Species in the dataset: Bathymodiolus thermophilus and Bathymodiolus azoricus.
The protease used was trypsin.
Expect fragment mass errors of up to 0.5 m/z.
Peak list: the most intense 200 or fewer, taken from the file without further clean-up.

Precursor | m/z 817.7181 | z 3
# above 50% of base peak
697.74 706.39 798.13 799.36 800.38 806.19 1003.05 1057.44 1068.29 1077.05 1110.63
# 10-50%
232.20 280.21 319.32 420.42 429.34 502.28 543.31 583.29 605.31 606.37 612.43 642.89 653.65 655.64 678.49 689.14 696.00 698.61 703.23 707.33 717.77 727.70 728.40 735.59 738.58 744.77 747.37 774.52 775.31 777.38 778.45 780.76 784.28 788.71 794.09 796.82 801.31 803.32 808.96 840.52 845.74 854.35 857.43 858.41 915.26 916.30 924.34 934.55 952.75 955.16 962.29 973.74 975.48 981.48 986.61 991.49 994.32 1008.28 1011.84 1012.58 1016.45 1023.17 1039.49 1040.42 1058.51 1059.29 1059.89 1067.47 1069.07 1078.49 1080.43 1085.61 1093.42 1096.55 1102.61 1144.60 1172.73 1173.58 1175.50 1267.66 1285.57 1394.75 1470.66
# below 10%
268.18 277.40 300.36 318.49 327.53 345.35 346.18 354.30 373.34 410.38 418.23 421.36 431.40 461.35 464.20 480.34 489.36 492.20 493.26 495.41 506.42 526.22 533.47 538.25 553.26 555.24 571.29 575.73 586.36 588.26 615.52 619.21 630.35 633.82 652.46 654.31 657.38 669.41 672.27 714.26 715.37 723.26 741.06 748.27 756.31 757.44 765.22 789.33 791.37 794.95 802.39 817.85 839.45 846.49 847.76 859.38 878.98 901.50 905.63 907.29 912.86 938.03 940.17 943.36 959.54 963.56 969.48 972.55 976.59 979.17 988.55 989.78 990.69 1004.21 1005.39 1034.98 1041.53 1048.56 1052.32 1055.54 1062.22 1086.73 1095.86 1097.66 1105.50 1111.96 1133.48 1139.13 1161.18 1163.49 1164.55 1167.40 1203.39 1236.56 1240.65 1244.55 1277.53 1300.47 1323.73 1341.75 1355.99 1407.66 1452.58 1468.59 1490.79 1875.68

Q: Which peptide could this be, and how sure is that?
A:
1. DALENSNITVNIADGM[+15.9949]ATGQTSGR (99%)

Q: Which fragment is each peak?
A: 232.20 y2; 319.32 y3; 605.31 y6; 706.39 y7; 777.38 y8; 981.48 y10; 1096.55 y11; 1394.75 y14; 697.74 y14++; 747.37 y15++; 798.13 y16++; 854.35 y17++; 955.16 y19++; 543.31 b5; 630.35 b6; 857.43 b8; 1057.44 b10; 642.89 b12++; 678.49 b13++; 1470.66 b14; 952.75 b19++; 1016.45 b20++; 1067.47 b21++; 1110.63 b22++; 1139.13 b23++; 588.26 y6-NH3; 1078.49 y11-H2O; 1003.05 y20-H2O++; 526.22 b5-NH3; 839.45 b8-H2O; 1039.49 b10-H2O; 633.82 b12-H2O++; 669.41 b13-H2O++; 429.34 b4 or b8++; 924.34 y9 or b18++; 707.33 y7 isotope; 778.45 y8 isotope; 858.41 b8 isotope; 1058.51 b10 isotope; 1097.66 y11 isotope